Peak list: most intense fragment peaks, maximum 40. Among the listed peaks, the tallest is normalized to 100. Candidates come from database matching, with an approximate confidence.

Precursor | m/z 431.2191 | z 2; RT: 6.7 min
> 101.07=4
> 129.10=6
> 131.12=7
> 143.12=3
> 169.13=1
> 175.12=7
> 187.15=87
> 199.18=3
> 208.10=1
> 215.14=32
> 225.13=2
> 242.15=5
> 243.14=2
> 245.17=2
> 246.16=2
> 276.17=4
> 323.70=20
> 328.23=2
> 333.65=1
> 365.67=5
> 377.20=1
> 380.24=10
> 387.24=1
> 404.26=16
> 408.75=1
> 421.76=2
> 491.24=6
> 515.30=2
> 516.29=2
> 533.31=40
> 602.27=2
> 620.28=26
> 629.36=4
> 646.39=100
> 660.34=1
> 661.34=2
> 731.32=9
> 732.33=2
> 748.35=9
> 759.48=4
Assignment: LQENMAR
Estimated confidence: 99%
Elemental formula: C34H60N12O12S | Theoretical neutral mass: 860.4174 Da | Error: +7.2 ppm | Bond coverage: 6 of 6 | From protein: Nucleoid-associated protein DEACI_0491 (DEACI_0491, A0A8S0XUY3) | Protein positions: 23-29 | Taxon: Acididesulfobacillus acetoxydans | Order taken from the database: none
Assignments: imm(Q) = 101.07 | y1 = 175.12 | b2-NH3 = 225.13 | b2 = 242.15 | y2 = 246.16 | y6-H2O++ = 365.67 | y3 = 377.20 | y4 = 491.24 | y5-H2O = 602.27 | y5 = 620.28 | y6-NH3 = 731.32 | y6 = 748.35
Likely also present: TLLEKTR [z=2] - b2 = 215.14 | y2 = 276.17 | b3 = 328.23 | y3 = 404.26 | y4 = 533.31 | y5 = 646.39 | y6 = 759.48

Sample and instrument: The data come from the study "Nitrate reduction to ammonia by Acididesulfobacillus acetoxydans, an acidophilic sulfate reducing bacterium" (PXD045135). Source organism: Acididesulfobacillus acetoxydans. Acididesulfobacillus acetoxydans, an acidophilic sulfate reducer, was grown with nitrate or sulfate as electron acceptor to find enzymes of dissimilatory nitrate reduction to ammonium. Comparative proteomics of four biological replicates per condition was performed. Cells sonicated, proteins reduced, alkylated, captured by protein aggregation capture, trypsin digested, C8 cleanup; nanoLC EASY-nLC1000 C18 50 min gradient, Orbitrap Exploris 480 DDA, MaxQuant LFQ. Conditions of this sample: strain: DSM 29876; material: cells; medium: anoxic basal medium with glycerol and yeast extract; time: mid-exponential phase; treatment: sulfate as electron acceptor (20 mM sulfate). The enzyme used for digestion was trypsin. Instrument = Orbitrap Exploris 480; fragmentation = HCD.